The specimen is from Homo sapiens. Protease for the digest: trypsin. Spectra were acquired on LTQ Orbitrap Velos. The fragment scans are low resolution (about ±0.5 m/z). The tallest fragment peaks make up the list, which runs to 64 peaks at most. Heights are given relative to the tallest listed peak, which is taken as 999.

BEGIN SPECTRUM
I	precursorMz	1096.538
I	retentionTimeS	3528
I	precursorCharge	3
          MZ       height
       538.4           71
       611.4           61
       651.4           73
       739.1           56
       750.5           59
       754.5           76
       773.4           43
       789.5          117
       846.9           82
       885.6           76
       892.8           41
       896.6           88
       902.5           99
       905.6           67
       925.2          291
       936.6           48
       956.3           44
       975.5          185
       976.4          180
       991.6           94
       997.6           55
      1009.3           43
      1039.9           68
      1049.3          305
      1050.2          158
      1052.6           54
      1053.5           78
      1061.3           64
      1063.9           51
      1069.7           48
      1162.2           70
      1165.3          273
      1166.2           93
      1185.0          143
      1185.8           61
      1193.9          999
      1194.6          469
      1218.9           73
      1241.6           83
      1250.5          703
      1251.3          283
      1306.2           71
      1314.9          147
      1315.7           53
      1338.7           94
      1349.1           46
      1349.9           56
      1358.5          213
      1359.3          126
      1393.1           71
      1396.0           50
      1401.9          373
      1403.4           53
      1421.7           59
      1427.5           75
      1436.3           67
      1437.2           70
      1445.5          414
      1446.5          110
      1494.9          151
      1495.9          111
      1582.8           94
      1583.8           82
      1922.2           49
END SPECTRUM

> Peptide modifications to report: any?
Yes, oxidation on M19.

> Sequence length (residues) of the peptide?
30 residues in total.

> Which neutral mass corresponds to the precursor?
Neutral mass = 3 × (m/z − 1.00728) = 3286.592 Da.

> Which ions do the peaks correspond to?
m/z 538.4: y4
m/z 651.4: y5
m/z 739.1: y12++
m/z 750.5: y6
m/z 846.9: b17-H2O++ or y14++
m/z 896.6: y15++
m/z 902.5: b9
m/z 925.2: y16++
m/z 975.5: y17++
m/z 991.6: y8-NH3
m/z 1049.3: y18++
m/z 1165.3: y20++
m/z 1185.0: y21-H2O++ or y21-NH3++
m/z 1193.9: y21++
m/z 1250.5: y22++
m/z 1314.9: y23++
m/z 1338.7: b13
m/z 1358.5: y24++
m/z 1401.9: y25++
m/z 1421.7: b14-H2O
m/z 1445.5: y26++
m/z 1494.9: y27++

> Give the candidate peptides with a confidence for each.
GIEVSSSELGMTFTGVDTM[Oxidation]ASYEEVLHLLR
Posterior probability: 99%

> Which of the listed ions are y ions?
y4, y5, y6, y12, y15, y16, y17, y18, y20, y21, y22, y23, y24, y25, y26 and y27.

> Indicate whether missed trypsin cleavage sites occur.
Zero missed sites.

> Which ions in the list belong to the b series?
b9 and b13.

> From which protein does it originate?
Calsyntenin-1 (CLSTN1, O94985), residues 747 to 776.